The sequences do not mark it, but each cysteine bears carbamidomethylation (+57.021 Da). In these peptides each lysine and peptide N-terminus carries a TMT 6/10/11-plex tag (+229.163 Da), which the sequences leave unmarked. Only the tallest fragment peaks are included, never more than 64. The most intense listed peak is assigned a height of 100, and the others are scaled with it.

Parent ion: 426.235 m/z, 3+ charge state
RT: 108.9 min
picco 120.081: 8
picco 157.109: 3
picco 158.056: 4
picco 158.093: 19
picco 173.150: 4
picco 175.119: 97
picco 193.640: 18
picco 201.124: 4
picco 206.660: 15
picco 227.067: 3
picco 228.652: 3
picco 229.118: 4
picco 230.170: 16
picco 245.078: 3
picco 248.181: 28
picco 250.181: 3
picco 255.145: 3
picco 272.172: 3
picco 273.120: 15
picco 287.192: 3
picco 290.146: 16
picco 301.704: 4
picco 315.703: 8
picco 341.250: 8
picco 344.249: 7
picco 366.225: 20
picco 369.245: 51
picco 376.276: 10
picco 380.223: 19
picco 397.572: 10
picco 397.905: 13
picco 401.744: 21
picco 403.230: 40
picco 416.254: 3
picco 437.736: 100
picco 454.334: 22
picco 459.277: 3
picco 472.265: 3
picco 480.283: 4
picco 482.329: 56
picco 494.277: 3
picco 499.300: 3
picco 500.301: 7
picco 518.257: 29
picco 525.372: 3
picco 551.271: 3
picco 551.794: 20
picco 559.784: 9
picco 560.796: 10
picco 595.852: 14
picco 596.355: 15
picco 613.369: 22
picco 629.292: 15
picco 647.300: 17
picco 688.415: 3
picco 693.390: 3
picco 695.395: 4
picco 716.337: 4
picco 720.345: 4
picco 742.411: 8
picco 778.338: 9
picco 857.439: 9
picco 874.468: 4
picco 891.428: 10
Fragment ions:
175.119 → y1
290.146 → y2
403.230 → y3
518.257 → y4
647.300 → y5
778.338 → y6
891.428 → y7
193.640 → b1^2
250.181 → b2^2
315.703 → b3^2
380.223 → b4^2
874.468 → b5
437.736 → b5^2
494.277 → b6^2
551.794 → b7^2
157.109 → y1-H2O
158.093 → y1-NH3
273.120 → y2-NH3
629.292 → y5-H2O
482.329 → b2-NH3
613.369 → b3-NH3
742.411 → b4-NH3
857.439 → b5-NH3
201.124 → internal-DL-CO
227.067 → internal-ED-H2O
229.118 → internal-DL
245.078 → internal-ED
230.170 → tag ion
What it could be:
1) RLMEDLDR 0.99
Modified residues: only the fixed ones
Calculated mass: 1275.6808 Da
Matched intensity: 63%
From protein: Protein S100-A6 (S100A6, P06703)
Position in protein: 55-62
Cleavage: one end was not made by the enzyme

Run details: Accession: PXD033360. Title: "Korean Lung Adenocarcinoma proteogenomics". The sample is from Homo sapiens. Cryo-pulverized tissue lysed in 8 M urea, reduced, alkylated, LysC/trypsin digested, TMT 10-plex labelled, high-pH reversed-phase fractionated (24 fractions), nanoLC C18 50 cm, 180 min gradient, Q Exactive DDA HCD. Digestion: trypsin. Spectra were acquired by HCD fragmentation; the instrument was Q Exactive.